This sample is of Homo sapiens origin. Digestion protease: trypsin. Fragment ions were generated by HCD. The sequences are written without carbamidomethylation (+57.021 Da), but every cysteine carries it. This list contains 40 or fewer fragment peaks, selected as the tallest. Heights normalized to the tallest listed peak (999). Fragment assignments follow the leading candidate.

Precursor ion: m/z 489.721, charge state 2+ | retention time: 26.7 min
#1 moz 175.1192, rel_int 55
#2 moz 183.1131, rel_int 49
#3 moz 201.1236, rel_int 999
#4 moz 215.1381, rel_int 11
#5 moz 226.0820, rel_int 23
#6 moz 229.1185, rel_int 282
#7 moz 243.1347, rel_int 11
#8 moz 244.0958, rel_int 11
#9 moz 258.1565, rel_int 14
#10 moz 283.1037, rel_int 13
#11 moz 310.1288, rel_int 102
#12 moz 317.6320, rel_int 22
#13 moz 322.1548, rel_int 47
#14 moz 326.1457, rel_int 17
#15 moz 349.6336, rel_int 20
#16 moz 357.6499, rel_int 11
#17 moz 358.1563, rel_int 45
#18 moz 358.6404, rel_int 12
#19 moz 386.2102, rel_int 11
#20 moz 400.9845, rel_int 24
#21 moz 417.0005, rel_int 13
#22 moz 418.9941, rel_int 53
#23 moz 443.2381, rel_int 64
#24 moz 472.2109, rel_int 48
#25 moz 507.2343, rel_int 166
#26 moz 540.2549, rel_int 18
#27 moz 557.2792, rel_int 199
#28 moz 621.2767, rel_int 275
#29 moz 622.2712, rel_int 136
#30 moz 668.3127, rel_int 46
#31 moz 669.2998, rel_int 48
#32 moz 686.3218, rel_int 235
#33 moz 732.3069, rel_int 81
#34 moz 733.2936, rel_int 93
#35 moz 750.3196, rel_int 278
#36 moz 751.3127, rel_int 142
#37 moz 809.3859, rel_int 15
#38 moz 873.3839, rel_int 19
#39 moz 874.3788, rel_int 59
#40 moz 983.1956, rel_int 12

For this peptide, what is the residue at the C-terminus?
Arginine, i.e. R.

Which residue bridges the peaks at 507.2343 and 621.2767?
The gap is 114.0424, which matches asparagine (N), residue mass 114.0429.

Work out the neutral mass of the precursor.
The expression (m/z − 1.00728) × 2 evaluates to 977.427 Da.

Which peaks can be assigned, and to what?
201.1236 a2 | 229.1185 b2 | 750.3196 y6 | 621.2767 y5 | 686.3218 y6-CH4SO | 557.2792 y5-CH4SO | 507.2343 y4 | 733.2936 y6-NH3 | 732.3069 y6-H2O | 443.2381 y4-CH4SO | 175.1192 y1 | 322.1548 y2 | 258.1565 y2-CH4SO | 243.1347 int LE | 215.1381 int LE-CO

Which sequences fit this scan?
DLENGQM(ox)R, 99%

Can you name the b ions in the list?
b2.

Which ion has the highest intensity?
The peak at m/z 201.1236 comes from a2, that is, the first 2 residues (DL), charge 1+, minus CO.

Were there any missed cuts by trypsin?
It has none.